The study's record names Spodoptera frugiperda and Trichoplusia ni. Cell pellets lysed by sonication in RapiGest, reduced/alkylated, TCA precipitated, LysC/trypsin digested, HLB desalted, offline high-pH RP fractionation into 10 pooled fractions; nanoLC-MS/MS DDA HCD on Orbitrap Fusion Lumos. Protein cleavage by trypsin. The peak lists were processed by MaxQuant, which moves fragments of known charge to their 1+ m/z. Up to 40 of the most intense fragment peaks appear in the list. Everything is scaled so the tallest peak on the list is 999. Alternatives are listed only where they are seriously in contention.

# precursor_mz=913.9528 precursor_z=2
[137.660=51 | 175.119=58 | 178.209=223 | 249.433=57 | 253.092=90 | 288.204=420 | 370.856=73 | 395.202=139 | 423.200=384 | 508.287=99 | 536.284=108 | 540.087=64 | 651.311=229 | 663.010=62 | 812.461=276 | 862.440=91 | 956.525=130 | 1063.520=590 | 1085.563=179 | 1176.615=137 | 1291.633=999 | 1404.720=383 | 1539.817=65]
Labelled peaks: 175.119: y1, 288.204: y2, 862.440: y7, 1063.520: y9, 1291.633: y11, 1404.720: y12, 423.200: b4, 536.284: b5, 651.311: b6, 395.202: a4, 508.287: a5, 253.092: DH internal
Leading candidate: VADHIDISNGLAW[Dioxidation]DLR (confidence 35%)